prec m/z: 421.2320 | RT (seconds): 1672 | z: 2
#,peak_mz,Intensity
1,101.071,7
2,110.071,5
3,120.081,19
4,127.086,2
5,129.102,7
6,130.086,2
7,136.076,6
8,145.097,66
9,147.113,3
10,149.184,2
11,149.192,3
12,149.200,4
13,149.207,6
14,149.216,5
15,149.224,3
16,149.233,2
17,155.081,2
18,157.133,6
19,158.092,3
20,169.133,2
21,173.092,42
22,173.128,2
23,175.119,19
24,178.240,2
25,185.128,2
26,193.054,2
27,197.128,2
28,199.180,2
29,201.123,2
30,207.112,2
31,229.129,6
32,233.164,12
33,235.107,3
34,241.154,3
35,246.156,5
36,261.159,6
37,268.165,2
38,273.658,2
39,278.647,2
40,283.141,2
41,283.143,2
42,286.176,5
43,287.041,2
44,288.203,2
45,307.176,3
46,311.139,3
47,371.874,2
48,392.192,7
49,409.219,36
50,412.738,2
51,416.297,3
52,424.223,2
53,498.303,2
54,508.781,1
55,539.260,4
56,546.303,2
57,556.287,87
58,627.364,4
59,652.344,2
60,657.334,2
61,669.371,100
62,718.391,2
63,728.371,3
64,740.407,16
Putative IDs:
1. TALFYAR (confidence 99%)
Chemical formula: C40H60N10O10; Calculated monoisotopic mass: 840.4494 Da; Precursor error: +0.1 ppm; Protein match: Arf-GAP with GTPase, ANK repeat and PH domain-containing protein 2 (AGAP2, Q99490); Position in protein: 1126-1132; Protein's organism: Homo sapiens; Stretches of unproven order: none
What each peak is:
| m/z | ion |
|---|---|
| 669.371 | y5 |
| 556.287 | y4 |
| 145.097 | a2 |
| 173.092 | b2 |
| 409.219 | y3 |
| 175.119 | y1 |
| 120.081 | Imm-F |
| 740.407 | y6 |
| 233.164 | internal LF-28 |
| 392.192 | y3-17 |
| 157.133 | internal AL-28 |
| 136.076 | Imm-Y |
| 229.129 | y2-17 |
| 261.159 | internal LF |
| 286.176 | b3 |
| 246.156 | y2 |
| 539.260 | y4-17 |
| 235.107 | internal YA |
| 158.092 | y1-17 |
| 311.139 | internal FY |
| 283.143 | internal FY-28 |
| 155.081 | b2-18 |
| 185.128 | internal AL |
| 268.165 | b3-18 |
| 652.344 | y5-17 |
| 424.223 | internal LFY |
| 278.647 | y4^2 |
| 207.112 | internal YA-28 |

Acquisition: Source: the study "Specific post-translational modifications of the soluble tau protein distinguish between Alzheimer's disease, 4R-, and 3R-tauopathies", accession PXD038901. The origin of the sample is Homo sapiens. Sample conditions: material: post mortem brain cortex. Peptides were generated by digestion with trypsin. Instrument = Orbitrap Fusion Lumos; fragmentation = HCD.